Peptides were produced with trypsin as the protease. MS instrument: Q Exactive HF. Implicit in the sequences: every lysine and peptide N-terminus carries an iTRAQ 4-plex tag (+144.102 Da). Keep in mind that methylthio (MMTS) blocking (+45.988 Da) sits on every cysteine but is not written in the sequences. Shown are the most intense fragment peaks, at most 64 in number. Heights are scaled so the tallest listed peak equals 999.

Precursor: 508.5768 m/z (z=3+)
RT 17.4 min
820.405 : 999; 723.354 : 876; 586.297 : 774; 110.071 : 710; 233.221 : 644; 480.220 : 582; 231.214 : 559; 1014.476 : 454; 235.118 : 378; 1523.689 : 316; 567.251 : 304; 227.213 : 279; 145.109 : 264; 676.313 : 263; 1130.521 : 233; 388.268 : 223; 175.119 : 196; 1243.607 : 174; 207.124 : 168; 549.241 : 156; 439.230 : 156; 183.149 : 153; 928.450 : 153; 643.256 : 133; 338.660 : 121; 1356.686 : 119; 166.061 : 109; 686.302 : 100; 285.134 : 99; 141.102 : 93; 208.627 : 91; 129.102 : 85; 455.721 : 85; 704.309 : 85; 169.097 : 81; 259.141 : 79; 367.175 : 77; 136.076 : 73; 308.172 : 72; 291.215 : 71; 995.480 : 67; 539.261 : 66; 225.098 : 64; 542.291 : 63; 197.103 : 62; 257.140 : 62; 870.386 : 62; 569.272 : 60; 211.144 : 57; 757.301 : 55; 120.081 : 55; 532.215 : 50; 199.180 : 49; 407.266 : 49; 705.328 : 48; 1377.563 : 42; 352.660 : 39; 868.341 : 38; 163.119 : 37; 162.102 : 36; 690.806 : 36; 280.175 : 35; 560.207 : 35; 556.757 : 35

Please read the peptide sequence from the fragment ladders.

The precursor sits at m/z 508.5768 with charge 3+, so the neutral mass is 1522.709 Da.

y ions: C-terminus first, starting mass water plus a proton (19.018):
y1 175.119: +156.101 = R
y3 439.230: +264.111 = a gap that may be T + Y (this step gives no order)
y4 586.297: +147.067 = F
y5 723.354: +137.057 = H
y6 820.405: +97.051 = P
Subtract the last y ion from the whole peptide (MH+): 703.31 = residues left unassigned

Stepping through the b ions from the N-terminus, beginning from a proton (1.007):
b1 308.172: +307.165 = Y with the terminal +144.10
b3 480.220: +172.048 = a gap that may be D + G (this step gives no order)
b4 567.251: +87.031 = S
b5 704.309: +137.058 = H

Reading, N- to C-terminus: Y(172.048 Da)SHPHF(264.111 Da)R (unresolved stretches are given as masses).

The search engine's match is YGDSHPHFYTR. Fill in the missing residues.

Gap 172.048 -> GD (172.048)
Gap 264.111 -> YT (264.111)
Total: 1522.708 Da calculated, 1522.709 Da from the precursor.

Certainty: 99%
Interpreted peaks: 110.071 imm H | 120.081 imm F | 136.076 imm Y | 145.109 whole tag | 175.119 y1 | 197.103 int(SH-CO) | 207.124 int(HP-CO) | 225.098 int(SH) | 235.118 int(HP) | 257.140 int(HF-CO) | 259.141 y2-NH3 | 280.175 a1 | 285.134 int(HF) | 308.172 b1 | 352.660 b5(2+) | 439.230 y3 | 480.220 b3 | 539.261 a4 | 549.241 b4-H2O | 567.251 b4 | 569.272 y4-NH3 | 586.297 y4 | 676.313 a5 | 686.302 b5-H2O | 704.309 b5 | 723.354 y5 | 820.405 y6